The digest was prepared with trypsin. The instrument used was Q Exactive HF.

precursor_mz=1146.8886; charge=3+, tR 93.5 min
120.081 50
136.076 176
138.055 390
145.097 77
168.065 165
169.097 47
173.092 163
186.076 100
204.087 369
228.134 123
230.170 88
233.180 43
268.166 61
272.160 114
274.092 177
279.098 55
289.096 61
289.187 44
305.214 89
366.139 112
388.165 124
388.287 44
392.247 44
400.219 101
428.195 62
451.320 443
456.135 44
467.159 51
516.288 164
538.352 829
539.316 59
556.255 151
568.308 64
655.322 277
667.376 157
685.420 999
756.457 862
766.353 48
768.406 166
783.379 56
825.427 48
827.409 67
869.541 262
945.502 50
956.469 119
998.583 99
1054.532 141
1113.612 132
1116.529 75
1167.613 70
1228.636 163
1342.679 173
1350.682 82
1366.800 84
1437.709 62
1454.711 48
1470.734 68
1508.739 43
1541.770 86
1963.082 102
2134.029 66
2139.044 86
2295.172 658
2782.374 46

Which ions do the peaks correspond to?
imm F = 120.081; imm Y = 136.076; a2 = 145.097; int(PA) = 169.097; b2 = 173.092; int(VQ) = 228.134; int(PAV) = 268.166; b3 = 272.160; int(YD) = 279.098; int(C[Carbamidomethyl]Q) = 289.096; tag ion = 305.214; int(VC[Carbamidomethyl]Q) = 388.165; b4 = 400.219; int(PAVC[Carbamidomethyl]) = 428.195; y1 = 451.320; int(GMYD) = 467.159; y2 = 538.352; int(PAVC[Carbamidomethyl]Q) = 556.255; b6 = 568.308; int(PAVC[Carbamidomethyl]QV) = 655.322; b7 = 667.376; y3 = 685.420; y4 = 756.457; b8 = 827.409; y5 = 869.541; y6 = 998.583; b10 = 1054.532; y7 = 1113.612; b11 = 1167.613; y8 = 1228.636; y9 = 1342.679; y10 = 1470.734; y11 = 1541.770

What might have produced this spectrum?
TAVQPAVC[Carbamidomethyl]QVIGMYDYTAQNDDELAFSK[TMTpro]
Match confidence: 99%